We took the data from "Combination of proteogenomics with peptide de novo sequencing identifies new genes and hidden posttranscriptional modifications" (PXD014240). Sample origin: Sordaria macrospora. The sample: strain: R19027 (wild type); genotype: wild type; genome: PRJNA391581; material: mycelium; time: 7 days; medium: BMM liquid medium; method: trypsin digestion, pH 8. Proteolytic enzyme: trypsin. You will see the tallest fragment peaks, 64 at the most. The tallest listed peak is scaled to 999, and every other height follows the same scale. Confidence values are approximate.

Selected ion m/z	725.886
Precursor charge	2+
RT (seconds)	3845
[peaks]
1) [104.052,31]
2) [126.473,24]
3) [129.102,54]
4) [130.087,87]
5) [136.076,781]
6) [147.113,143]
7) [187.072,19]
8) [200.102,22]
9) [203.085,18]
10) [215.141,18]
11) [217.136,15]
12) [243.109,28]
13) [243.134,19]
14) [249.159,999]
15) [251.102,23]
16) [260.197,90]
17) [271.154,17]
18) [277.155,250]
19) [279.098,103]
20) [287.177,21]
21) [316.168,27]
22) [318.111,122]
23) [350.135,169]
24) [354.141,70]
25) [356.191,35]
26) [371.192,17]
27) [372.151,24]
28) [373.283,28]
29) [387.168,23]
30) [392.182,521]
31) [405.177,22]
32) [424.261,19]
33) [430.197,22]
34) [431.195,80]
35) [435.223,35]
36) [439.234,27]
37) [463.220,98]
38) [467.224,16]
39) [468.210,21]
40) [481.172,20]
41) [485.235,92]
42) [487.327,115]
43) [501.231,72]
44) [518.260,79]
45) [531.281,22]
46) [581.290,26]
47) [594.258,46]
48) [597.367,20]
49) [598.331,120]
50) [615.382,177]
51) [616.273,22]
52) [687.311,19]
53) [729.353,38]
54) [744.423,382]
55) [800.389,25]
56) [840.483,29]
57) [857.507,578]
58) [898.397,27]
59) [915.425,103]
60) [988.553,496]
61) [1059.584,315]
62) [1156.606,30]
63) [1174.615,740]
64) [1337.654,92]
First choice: LYDAMLEQNLIK
Conf.: 0.99
Other contenders: none close
Modifications: none
Molecular formula: C65H107N15O20S
Calculated mass: 1449.7538 Da
Share of listed intensity explained: 88%
Bond coverage: 10 of 11
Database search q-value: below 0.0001
Protein's organism: Sordaria macrospora
Assigned peaks: y_1+ (147.113), y_2+ (260.197), y_3+ (373.283), y_4+ (487.327), y_5+ (615.382), y_6+ (744.423), y_7+ (857.507), y_8+ (988.553), y_9+ (1059.584), y_10+ (1174.615), b_2+ (277.155), b_3+ (392.182), b_4+ (463.220), b_5+ (594.258), y_1-H2O+ (129.102), y_1-NH3+ (130.087), y_7-NH3+ (840.483), y_10-H2O+ (1156.606), a_2+ (249.159), a_4+ (435.223), internal DA (187.072), internal AM (203.085), internal LE-CO (215.141), internal QN (243.109), internal LE (243.134), internal YD-CO (251.102), internal YD (279.098), internal AML (316.168), internal DAM (318.111), internal YDA (350.135), internal EQN-H2O (354.141), internal QNL (356.191), internal LEQ (371.192), internal EQN (372.151), internal DAML (431.195), internal YDAM (481.172), internal LEQN (485.235), Imm-M (104.052), Imm-Y (136.076)